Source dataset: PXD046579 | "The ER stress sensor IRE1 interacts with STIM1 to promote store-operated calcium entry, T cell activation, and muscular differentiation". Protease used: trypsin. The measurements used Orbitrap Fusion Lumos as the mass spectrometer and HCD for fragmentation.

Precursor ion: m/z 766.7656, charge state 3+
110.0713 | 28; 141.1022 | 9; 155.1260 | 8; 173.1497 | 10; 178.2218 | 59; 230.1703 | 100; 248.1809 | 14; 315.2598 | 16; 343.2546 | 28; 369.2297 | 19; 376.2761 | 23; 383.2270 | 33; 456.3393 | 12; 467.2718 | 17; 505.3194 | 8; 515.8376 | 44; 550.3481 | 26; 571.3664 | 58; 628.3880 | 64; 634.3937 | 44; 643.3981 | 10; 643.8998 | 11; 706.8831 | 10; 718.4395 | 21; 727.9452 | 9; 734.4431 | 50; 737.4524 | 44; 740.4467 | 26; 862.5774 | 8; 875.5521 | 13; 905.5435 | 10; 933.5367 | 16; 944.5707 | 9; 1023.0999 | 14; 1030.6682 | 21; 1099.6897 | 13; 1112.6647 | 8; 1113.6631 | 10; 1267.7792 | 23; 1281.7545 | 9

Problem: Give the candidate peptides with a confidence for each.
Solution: (tmt)-LLDGHPAPAS(ph)PAK(tmt)EK(tmt)
Estimated confidence: 0.99
Next best: none

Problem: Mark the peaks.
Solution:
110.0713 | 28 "immonium H"; 141.1022 | 9 "?"; 155.1260 | 8 "?"; 173.1497 | 10 "?"; 178.2218 | 59 "?"; 230.1703 | 100 "cleaved tag"; 248.1809 | 14 "?"; 315.2598 | 16 "a1"; 343.2546 | 28 "b1"; 369.2297 | 19 "?"; 376.2761 | 23 "y1"; 383.2270 | 33 "b5++"; 456.3393 | 12 "b2"; 467.2718 | 17 "b7++"; 505.3194 | 8 "y2"; 515.8376 | 44 "y5++"; 550.3481 | 26 "y6-H3PO4++"; 571.3664 | 58 "b3"; 628.3880 | 64 "b4"; 634.3937 | 44 "y8-H3PO4++"; 643.3981 | 10 "?"; 643.8998 | 11 "?"; 706.8831 | 10 "?"; 718.4395 | 21 "y10-H3PO4++"; 727.9452 | 9 "?"; 734.4431 | 50 "?"; 737.4524 | 44 "?"; 740.4467 | 26 "?"; 862.5774 | 8 "y3"; 875.5521 | 13 "?"; 905.5435 | 10 "a7"; 933.5367 | 16 "b7"; 944.5707 | 9 "?"; 1023.0999 | 14 "?"; 1030.6682 | 21 "y5"; 1099.6897 | 13 "y6-H3PO4"; 1112.6647 | 8 "?"; 1113.6631 | 10 "?"; 1267.7792 | 23 "y8-H3PO4"; 1281.7545 | 9 "?"

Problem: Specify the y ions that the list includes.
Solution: y1, y2, y3 and y5.

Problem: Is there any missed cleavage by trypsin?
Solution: 1 left uncut: after K13.